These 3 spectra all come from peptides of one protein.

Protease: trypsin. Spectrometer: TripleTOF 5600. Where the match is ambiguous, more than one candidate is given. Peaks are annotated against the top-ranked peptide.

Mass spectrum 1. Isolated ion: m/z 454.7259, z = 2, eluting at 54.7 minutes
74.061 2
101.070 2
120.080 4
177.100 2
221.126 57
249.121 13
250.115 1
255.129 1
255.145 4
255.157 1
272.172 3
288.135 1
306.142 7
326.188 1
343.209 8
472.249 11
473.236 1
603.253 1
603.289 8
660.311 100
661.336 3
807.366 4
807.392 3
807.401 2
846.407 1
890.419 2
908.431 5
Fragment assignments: 272.172 -> y2, 343.209 -> y3, 472.249 -> y4, 603.289 -> y5, 660.311 -> y6, 807.392 -> y7, 249.121 -> b2, 306.142 -> b3, 255.145 -> y2-NH3, 326.188 -> y3-NH3, 288.135 -> b3-H2O, 74.061 -> a1, 221.126 -> a2, 908.431 -> precursor, 120.080 -> Imm-F
Best match: TFGMEAPR, probability 0.99

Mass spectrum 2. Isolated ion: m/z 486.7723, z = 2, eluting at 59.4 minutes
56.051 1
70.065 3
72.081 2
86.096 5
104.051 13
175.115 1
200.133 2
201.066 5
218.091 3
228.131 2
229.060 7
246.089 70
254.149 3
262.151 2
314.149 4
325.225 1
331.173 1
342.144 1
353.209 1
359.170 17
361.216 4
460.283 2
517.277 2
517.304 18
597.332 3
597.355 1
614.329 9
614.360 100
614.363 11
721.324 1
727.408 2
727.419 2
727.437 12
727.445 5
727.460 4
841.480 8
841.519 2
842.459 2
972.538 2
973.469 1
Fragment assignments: 175.115 -> y1, 262.151 -> y2, 361.216 -> y3, 460.283 -> y4, 517.304 -> y5, 614.363 -> y6, 727.445 -> y7, 841.480 -> y8, 246.089 -> b2, 359.170 -> b3, 597.332 -> y6-NH3, 229.060 -> b2-NH3, 342.144 -> b3-NH3, 218.091 -> a2, 331.173 -> a3, 228.131 -> int. NL, 254.149 -> int. PGV, 70.065 -> Imm-P, 72.081 -> Imm-V, 86.096 -> Imm-L/I, 104.051 -> Imm-M
Best match: MNLPGVVSR, probability 0.99

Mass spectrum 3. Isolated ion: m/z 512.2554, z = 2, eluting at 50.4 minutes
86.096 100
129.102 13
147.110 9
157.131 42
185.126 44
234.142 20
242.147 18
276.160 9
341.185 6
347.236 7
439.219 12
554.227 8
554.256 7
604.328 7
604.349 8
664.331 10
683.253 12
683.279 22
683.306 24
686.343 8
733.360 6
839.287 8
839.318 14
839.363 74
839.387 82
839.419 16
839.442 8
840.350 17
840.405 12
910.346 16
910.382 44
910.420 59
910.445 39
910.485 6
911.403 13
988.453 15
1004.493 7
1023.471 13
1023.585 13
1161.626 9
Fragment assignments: 147.110 -> y1, 276.160 -> y2, 439.219 -> y3, 554.256 -> y4, 683.279 -> y5, 839.387 -> y7, 910.420 -> y8, 185.126 -> b2, 242.147 -> b3, 129.102 -> y1-H2O, 157.131 -> a2, 86.096 -> Imm-L/I
Best match: IAGVEDYEK, probability 0.99

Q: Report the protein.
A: Probable manganese-dependent inorganic pyrophosphatase (Lreu_0785, A5VJM5, Limosilactobacillus reuteri).

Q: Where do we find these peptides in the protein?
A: TFGMEAPR (52-59), IAGVEDYEK (172-180), MNLPGVVSR (289-297).

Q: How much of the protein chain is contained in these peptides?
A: The sequence coverage is 26 of 311 residues, equal to 8%.